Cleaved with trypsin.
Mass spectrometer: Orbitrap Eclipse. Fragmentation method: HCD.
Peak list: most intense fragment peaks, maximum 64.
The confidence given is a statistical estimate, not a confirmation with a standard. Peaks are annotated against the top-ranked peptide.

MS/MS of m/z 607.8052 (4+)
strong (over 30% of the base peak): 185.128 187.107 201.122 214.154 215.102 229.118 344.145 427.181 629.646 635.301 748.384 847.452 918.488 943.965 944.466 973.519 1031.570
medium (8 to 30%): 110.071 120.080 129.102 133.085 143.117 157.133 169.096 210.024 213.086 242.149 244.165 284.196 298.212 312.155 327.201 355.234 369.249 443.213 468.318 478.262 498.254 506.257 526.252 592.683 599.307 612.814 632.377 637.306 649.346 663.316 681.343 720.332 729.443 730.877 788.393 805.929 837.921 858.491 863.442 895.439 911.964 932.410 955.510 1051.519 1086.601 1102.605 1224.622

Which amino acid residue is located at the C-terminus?
Lysine, i.e. K.

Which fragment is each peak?
244.165 [y2 +PK], 632.377 [y5 +LKM(ox)], 955.510 [y7 +WH], 478.262 [y7²⁺], 1224.622 [y10 +GPD], 612.814 [y10²⁺], 681.343 [y11²⁺ +H], 730.877 [y12²⁺ +V], 788.393 [y13²⁺ +D], 837.921 [y14²⁺ +V], 895.439 [y15²⁺ +D], 943.965 [y16²⁺ +P], 629.646 [y16³⁺], 215.102 [b2 +VD], 443.213 [b4 +ID], 637.306 [b17³⁺], 129.102 [y1-H2O], 327.201 [y3-CH4SO], 649.346 [y11-CH4SO²⁺], 805.929 [y14-CH4SO²⁺], 863.442 [y15-CH4SO²⁺], 911.964 [y16-CH4SO²⁺], 187.107 [a2], 312.155 [int(DVP)], 344.145 [int(DID)], 427.181 [int(DVPD)], 526.252 [int(PDVDV)], 110.071 [immonium H], 944.466 [y16²⁺ isotope]

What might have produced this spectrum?
1. VDIDVPDVDVHGPDWHLKM(ox)PK, 99%
Likely interfering peptide: IAIAVLEETTR, 2+, precursor 608.35. Ions: 185.128 [b2], 298.212 [b3], 369.249 [b4], 468.318 [b5], 506.257 [y4], 635.301 [y5], 748.384 [y6], 847.452 [y7], 918.488 [y8], 1031.570 [y9], 1102.605 [y10]